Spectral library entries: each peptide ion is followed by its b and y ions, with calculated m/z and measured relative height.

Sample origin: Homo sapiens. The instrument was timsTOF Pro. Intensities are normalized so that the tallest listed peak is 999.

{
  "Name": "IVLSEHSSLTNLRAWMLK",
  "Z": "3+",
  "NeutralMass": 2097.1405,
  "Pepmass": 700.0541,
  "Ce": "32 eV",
  "peaks": [[427.224,999,"b8++"],[648.354,943,"y5"],[577.317,860,"y4"],[943.501,819,"y16++"],[516.295,791,"y8++"],[459.273,500,"y7++"],[778.922,278,"y13++"],[1031.582,166,"y8"]]
}

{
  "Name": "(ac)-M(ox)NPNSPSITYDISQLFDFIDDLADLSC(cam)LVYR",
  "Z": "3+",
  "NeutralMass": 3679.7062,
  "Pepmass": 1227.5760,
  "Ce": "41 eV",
  "peaks": [[797.397,999,"y6"],[910.482,736,"y7"],[338.182,697,"y2"],[1552.768,644,"y13"],[550.335,526,"y4"],[437.251,512,"y3"],[710.365,460,"y5"],[1391.668,460,"y23++"],[1038.011,447,"y17++"],[1025.508,394,"y8"],[1324.657,263,"y11"],[1439.683,171,"y12"],[1096.546,145,"y9"]]
}

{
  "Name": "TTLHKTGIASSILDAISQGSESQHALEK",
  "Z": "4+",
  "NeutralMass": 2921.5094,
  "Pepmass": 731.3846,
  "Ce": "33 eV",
  "peaks": [[514.754,999,"y9++"],[549.301,972,"b11++"],[682.388,719,"b6"],[1099.569,639,"b22++"],[1210.679,573,"b12"],[800.384,559,"y15++"],[605.843,506,"b12++"],[607.294,360,"y11++"],[1028.501,306,"y9"],[1097.595,306,"b11"],[1599.761,293,"y15"],[913.468,120,"y17++"]]
}

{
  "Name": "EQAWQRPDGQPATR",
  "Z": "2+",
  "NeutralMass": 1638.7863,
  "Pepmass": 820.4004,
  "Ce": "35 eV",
  "peaks": [[258.108,999,"b2"],[799.385,925,"b6"],[629.337,579,"y6"],[1011.464,555,"b8"],[841.416,395,"y8"]]
}

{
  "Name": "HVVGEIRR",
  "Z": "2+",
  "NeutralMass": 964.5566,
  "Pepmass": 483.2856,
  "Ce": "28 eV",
  "peaks": [[237.135,999,"b2"],[573.347,733,"y4"],[522.267,659,"b5"],[791.452,574,"b7"],[729.437,563,"y6"],[630.368,500,"y5"],[444.304,436,"y3"],[828.505,425,"y7"]]
}

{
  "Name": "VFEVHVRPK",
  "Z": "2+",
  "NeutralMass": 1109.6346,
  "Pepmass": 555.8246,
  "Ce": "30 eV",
  "peaks": [[636.394,999,"y5"],[735.462,938,"y6"],[376.187,817,"b3"],[247.144,764,"b2"],[400.267,599,"y3"],[499.335,478,"y4"],[867.484,434,"b7"],[864.505,391,"y7"],[1011.573,382,"y8"],[475.255,365,"b4"],[244.166,348,"y2"],[612.314,330,"b5"],[711.382,226,"b6"]]
}

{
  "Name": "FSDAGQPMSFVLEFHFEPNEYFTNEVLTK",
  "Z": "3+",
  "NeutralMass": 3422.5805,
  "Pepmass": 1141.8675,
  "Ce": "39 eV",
  "peaks": [[920.922,999,"b16++"],[1409.675,974,"y23++"],[606.252,807,"b6"],[1252.113,441,"y20++"],[1007.981,433,"y16++"],[703.398,416,"y6"],[1167.514,416,"b11"],[834.345,383,"b8"],[1502.215,325,"y25++"],[421.172,316,"b4"],[1409.641,300,"b13"],[1537.734,216,"y26++"],[460.313,208,"y4"],[1129.044,200,"y18++"],[1361.149,200,"y22++"],[921.377,191,"b9"],[1473.705,191,"y24++"],[1295.629,183,"y21++"],[478.193,166,"b5"],[985.443,108,"b17++"],[1361.102,108,"b23++"],[1072.502,83,"y17++"],[1583.759,83,"y13"]]
}

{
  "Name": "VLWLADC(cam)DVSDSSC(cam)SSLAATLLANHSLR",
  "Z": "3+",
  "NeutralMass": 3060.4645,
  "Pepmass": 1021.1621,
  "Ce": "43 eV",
  "peaks": [[1275.582,999,"y24++"],[399.239,893,"b3"],[995.487,543,"y19++"],[512.323,378,"b4"],[1240.063,321,"y23++"],[894.457,290,"y17++"],[213.160,286,"b2"],[1332.124,286,"y25++"],[375.235,265,"y3"],[1166.664,254,"y11"],[697.374,240,"y6"],[583.836,226,"y11++"],[807.425,222,"y15++"],[583.360,208,"b5"],[698.387,208,"b6"],[850.941,205,"y16++"],[1045.021,205,"y20++"],[951.971,198,"y18++"],[1102.534,194,"y21++"],[1182.550,180,"y22++"],[548.317,169,"y10++"],[512.294,159,"y4"],[1072.513,155,"b9"],[1279.748,152,"y12"],[923.542,148,"y8"],[1366.780,138,"y13"],[973.445,127,"b8"],[858.418,120,"b7"],[1024.590,120,"y9"],[288.203,117,"y2"],[1095.627,117,"y10"],[1159.545,92,"b10"],[1453.812,88,"y14"],[626.337,85,"y5"],[1448.636,85,"b13"],[810.458,74,"y7"],[1425.163,74,"y26++"],[640.378,35,"y12++"],[1274.572,32,"b11"]]
}

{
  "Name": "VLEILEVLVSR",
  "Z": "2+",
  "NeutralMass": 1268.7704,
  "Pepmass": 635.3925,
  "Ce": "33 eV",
  "peaks": [[213.160,999,"b2"],[361.219,704,"y3"],[573.372,608,"y5"],[928.583,608,"y8"],[342.202,460,"b3"],[1170.709,460,"y10"],[815.499,382,"y7"],[702.414,304,"y6"],[697.413,287,"b6"],[455.286,200,"b4"],[474.303,191,"y4"],[1057.625,165,"y9"]]
}